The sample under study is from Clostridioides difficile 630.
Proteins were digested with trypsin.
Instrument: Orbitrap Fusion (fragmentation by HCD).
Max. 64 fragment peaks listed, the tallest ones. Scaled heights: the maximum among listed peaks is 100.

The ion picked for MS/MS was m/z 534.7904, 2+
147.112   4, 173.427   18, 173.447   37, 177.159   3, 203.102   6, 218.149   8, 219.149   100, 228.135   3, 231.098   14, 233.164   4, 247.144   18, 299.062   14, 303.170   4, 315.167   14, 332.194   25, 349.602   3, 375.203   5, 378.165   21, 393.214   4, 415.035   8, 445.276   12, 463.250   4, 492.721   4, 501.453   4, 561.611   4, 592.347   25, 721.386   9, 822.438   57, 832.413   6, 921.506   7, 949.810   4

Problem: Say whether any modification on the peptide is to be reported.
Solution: Nope.

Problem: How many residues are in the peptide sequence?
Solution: It contains 9 residues.

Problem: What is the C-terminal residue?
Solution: Lysine, written K.

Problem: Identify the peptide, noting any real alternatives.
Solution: FVTEFLNAK
Certainty: confident, 99%
Other possibilities: none

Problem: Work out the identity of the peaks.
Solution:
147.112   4 y1, 173.427   18 unassigned, 173.447   37 unassigned, 177.159   3 unassigned, 203.102   6 internal TE-CO, 218.149   8 y2, 219.149   100 a2, 228.135   3 internal LN, 231.098   14 internal TE, 233.164   4 unassigned, 247.144   18 b2, 299.062   14 unassigned, 303.170   4 unassigned, 315.167   14 y3-NH3, 332.194   25 y3, 349.602   3 unassigned, 375.203   5 internal FLN, 378.165   21 internal TEF, 393.214   4 unassigned, 415.035   8 unassigned, 445.276   12 y4, 463.250   4 unassigned, 492.721   4 unassigned, 501.453   4 unassigned, 561.611   4 unassigned, 592.347   25 y5, 721.386   9 y6, 822.438   57 y7, 832.413   6 unassigned, 921.506   7 y8, 949.810   4 unassigned

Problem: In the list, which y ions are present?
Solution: y1, y2, y3, y4, y5, y6, y7 and y8.

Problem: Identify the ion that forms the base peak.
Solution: m/z 219.149 is a2: the first 2 residues (FV), charge 1+, minus CO.